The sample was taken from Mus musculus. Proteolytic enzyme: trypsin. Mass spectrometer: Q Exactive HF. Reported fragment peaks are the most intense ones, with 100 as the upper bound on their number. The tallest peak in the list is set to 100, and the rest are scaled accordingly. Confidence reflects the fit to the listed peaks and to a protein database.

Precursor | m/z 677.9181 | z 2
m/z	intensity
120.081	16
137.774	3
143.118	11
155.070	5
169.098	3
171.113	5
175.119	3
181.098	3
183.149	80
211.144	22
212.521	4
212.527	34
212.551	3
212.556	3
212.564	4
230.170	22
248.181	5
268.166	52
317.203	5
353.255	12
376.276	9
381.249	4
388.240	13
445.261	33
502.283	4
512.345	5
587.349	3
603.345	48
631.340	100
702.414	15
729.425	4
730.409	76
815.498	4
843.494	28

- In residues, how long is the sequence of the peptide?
  It has 11 residues.

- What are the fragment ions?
  512.345 y5, 317.203 b1, 388.240 b2, 445.261 b3, 631.340 b4, 730.409 b5, 843.494 b6, 603.345 a4, 702.414 a5, 815.498 a6, 143.118 internal IG-CO, 171.113 internal IG, 183.149 internal IP-CO, 211.144 internal IP, 268.166 internal PIG, 381.249 internal IPIG, 230.170 cleaved tag

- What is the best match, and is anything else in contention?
  [TMT6plex]-SAGWVIPIGLL (confidence 99%)